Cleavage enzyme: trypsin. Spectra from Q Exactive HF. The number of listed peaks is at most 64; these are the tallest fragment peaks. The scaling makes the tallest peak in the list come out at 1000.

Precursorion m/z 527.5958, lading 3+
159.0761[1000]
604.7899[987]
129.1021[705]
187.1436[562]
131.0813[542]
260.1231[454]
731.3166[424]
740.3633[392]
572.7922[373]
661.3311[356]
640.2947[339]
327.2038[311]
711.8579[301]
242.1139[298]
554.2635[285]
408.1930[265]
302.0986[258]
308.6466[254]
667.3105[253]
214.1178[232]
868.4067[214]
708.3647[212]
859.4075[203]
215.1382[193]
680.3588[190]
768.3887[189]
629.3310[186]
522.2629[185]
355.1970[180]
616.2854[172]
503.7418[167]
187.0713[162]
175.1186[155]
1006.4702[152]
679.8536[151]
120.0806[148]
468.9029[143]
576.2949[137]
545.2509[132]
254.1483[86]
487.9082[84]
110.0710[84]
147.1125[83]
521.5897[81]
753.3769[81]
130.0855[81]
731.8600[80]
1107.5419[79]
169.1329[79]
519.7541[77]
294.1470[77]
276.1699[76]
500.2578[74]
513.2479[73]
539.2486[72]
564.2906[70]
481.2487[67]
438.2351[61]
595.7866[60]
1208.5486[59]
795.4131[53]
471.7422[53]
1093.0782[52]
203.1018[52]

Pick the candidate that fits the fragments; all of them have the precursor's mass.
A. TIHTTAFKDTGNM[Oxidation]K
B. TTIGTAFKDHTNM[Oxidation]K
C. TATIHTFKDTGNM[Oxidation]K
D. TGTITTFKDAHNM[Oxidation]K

Best fit: D

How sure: confident
Marked peaks:
m/z 110.0710: imm. H
m/z 120.0806: imm. F
m/z 129.1021: y1-H2O+
m/z 130.0855: y1-NH3+
m/z 131.0813: a2+
m/z 147.1125: y1+
m/z 159.0761: b2+
m/z 187.1436: internal-TI-CO
m/z 203.1018: internal-TT
m/z 215.1382: internal-TI
m/z 242.1139: b3-H2O+
m/z 260.1231: b3+
m/z 276.1699: internal-FK
m/z 294.1470: y2+
m/z 308.6466: y5++
m/z 355.1970: b4-H2O+
m/z 408.1930: y3+
m/z 471.7422: y8-CH4SO++
m/z 481.2487: y4-CH4SO+
m/z 503.7418: y8++
m/z 521.5897: parent-H2O+++
m/z 522.2629: y9-CH4SO++
m/z 545.2509: y4+
m/z 554.2635: y9++
m/z 572.7922: y10-CH4SO++
m/z 595.7866: y10-H2O++
m/z 604.7899: y10++
m/z 616.2854: y5+
m/z 629.3310: y11-CH4SO++
m/z 661.3311: y11++
m/z 667.3105: y6-CH4SO+
m/z 679.8536: y12-CH4SO++
m/z 680.3588: y12-CH4SO++ M+1
m/z 708.3647: y13-CH4SO++
m/z 711.8579: y12++
m/z 731.3166: y6+
m/z 731.8600: y13-NH3++
m/z 740.3633: y13++
m/z 795.4131: y7-CH4SO+
m/z 859.4075: y7+
m/z 1006.4702: y8+
Looks chimeric with: DADLTSM[Oxidation]SAK, charge 2, m/z 527.74; its peaks: b2+ 187.0713, b3+ 302.0986, y5+ 539.2486, y6+ 640.2947, y7+ 753.3769, y8+ 868.4067